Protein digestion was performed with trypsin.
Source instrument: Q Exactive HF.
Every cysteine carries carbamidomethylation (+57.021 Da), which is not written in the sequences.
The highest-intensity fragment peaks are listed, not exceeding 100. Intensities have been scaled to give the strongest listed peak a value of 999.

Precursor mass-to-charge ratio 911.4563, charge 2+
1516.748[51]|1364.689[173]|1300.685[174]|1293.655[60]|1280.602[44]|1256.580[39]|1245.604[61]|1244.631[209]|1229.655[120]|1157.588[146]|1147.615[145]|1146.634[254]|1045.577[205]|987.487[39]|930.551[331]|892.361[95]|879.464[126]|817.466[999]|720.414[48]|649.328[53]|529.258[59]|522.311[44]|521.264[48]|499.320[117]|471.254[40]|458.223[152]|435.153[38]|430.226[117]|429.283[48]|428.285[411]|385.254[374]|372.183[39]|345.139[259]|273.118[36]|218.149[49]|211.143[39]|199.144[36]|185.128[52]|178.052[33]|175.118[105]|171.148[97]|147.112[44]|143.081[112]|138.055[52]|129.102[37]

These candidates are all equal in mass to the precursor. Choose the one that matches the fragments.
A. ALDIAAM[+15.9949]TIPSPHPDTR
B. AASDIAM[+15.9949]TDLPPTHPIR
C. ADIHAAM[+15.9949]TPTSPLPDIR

AASDIAM[+15.9949]TDLPPTHPIR, listed as B. Counting the matched b and y ions gives 2 for A, 15 for B and 1 for C.

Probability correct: 90%
Interpreted peaks: {"y1 +R": 175.118, "y3 +PI": 385.254, "y4 +H": 522.311, "y6 +PT": 720.414, "y7 +P": 817.466, "y8 +L": 930.551, "y9 +D": 1045.577, "y10 +T": 1146.634, "y11 +M[+15.9949]": 1293.655, "y12 +A": 1364.689, "b2 +AA": 143.081, "b4 +SD": 345.139, "b5 +I": 458.223, "b6 +A": 529.258, "b9 +M[+15.9949]TD": 892.361, "y11-CH4SO": 1229.655, "a5": 430.226, "prec-CH4SO²⁺": 879.464, "IA internal": 185.128, "LP internal": 211.143, "AM[+15.9949]TD internal": 435.153}